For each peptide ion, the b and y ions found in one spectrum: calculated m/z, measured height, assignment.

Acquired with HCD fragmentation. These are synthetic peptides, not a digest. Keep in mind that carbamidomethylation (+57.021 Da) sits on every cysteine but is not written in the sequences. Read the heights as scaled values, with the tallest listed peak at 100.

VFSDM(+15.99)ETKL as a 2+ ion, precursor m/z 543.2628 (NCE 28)
132.102   3 y1
247.144   27 b2
260.197   13 y2
319.165   1 y5++
334.176   2 b3
361.245   12 y3
376.678   1 y6++
420.194   2 y7++
449.203   1 b4
477.715   1 b8++
490.287   4 y4
493.729   9 y8++
637.323   11 y5
725.281   1 b6
752.349   12 y6
826.329   1 b7
839.382   100 y7
954.424   1 b8
986.450   33 y8

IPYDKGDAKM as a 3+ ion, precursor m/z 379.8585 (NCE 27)
150.058   11 y1
211.144   2 b2
261.123   12 y5++
278.153   8 y2
325.171   3 y6++
349.190   16 y3
382.684   6 y7++
464.216   36 y8++
464.217   36 y4
512.742   100 y9++
521.239   11 y5
649.334   11 y6
764.361   25 y7
927.424   21 y8

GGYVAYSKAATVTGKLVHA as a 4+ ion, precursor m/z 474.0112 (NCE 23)
115.050   7 b2
227.114   1 y2
278.114   12 b3
312.695   1 y6++
326.182   1 y3
363.219   2 y7++
377.182   3 b4
399.243   1 y12+++
412.753   1 y8++
428.254   2 y13+++
439.266   1 y4
448.219   1 b5
449.227   1 b9++
463.277   2 y9++
482.609   16 y14+++
498.795   2 y10++
506.288   83 y15+++
534.314   5 y11++
539.310   100 y16+++
567.361   1 y5
593.665   44 y17+++
598.362   1 y12++
612.672   3 y18+++
624.383   2 y6
641.878   5 y13++
723.409   5 y14++
725.430   3 y7
758.928   8 y15++
808.462   1 y16++

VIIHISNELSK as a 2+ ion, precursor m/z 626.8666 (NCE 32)
147.113   11 y1
213.160   49 b2
234.145   25 y2
326.244   4 b3
332.213   1 b6++
339.177   1 y6++
347.229   9 y3
389.235   1 b7++
453.756   3 b8++
463.303   27 b4
464.248   100 y8++
476.271   3 y4
510.298   1 b9++
520.790   57 y9++
553.814   1 b10++
576.387   14 b5
577.332   11 y10++
590.314   5 y5
663.419   3 b6
677.346   48 y6
777.462   2 b7
790.430   56 y7
906.504   15 b8
927.489   43 y8
1019.588   5 b9
1040.573   23 y9
1106.620   2 b10
1153.658   1 y10

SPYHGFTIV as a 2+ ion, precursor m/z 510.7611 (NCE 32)
118.086   68 y1
185.092   16 b2
231.170   31 y2
485.214   19 b4
542.236   12 b5
689.304   36 b6
790.352   100 b7
903.436   17 b8

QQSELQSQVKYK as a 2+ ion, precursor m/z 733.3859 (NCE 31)
147.113   22 y1
257.124   36 b2
310.176   83 y2
344.156   11 b3
438.271   64 y3
473.199   5 b4
497.290   11 y8++
537.340   28 y4
561.811   6 y9++
586.283   9 b5
605.327   19 y10++
660.333   16 b11++
665.398   18 y5
669.357   7 y11++
752.430   93 y6
801.374   2 b7
880.489   72 y7
993.573   63 y8
1028.501   6 b9
1122.615   20 y9
1209.647   100 y10

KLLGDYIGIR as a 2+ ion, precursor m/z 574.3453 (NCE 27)
175.119   8 y1
242.186   18 b2
345.224   6 y3
355.270   11 b3
412.292   2 b4
458.309   5 y4
510.298   2 y9++
527.319   8 b5
621.372   22 y5
690.382   2 b6
736.399   7 y6
793.420   47 y7
803.466   4 b7
860.488   3 b8
906.504   100 y8
973.572   3 b9
1019.588   49 y9